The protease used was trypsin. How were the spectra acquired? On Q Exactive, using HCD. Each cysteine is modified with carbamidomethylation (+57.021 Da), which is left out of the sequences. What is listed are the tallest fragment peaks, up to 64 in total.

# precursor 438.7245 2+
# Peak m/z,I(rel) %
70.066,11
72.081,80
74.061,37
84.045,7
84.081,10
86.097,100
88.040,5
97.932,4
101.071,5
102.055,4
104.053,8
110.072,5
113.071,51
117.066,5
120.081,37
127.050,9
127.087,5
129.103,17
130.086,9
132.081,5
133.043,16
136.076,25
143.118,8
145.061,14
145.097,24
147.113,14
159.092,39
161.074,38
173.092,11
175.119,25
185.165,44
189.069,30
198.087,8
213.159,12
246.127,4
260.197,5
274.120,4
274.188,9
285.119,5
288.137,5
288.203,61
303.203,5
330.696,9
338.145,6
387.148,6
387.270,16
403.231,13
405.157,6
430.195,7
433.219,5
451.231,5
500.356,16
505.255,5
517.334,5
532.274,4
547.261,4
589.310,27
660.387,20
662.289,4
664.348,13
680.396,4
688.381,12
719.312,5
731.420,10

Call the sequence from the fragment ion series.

A neutral mass of 875.434 Da follows from the precursor at m/z 438.7245 with charge 2+.

Series: y; read from: C-terminus; start: water plus a proton (19.018):
y1 175.119: +156.101 = R
y2 288.203: +113.084 = L/I
y3 403.231: +115.028 = D
y4 589.310: +186.079 = W
y5 688.381: +99.071 = V
Between the last y ion and the whole peptide (MH+): 188.06 = a gap that may be G + M, or S + T (this step gives no order)

b ladder, starting at 1.007 for a proton, read from the N-terminus:
b2 189.069: +188.062 = a gap that may be G + M, or S + T (this step gives no order)
b3 288.137: +99.068 = V

Reading, N- to C-terminus: <188.062>VWDLR (unresolved stretches are given as masses). Each L may be isoleucine.

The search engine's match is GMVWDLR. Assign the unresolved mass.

The gap of 188.062 is GM, calculated 188.062.
Peptide mass: 875.432 Da (calculated).

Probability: 0.98
Fragment matches: 175.12 [y1 +R], 288.20 [y2 +L], 403.23 [y3 +D], 589.31 [y4 +W], 688.38 [y5 +V], 189.07 [b2 +GM], 288.14 [b3 +V], 161.07 [a2], 72.08 [immonium V], 86.10 [immonium L/I], 88.04 [immonium D], 104.05 [immonium M], 159.09 [immonium W]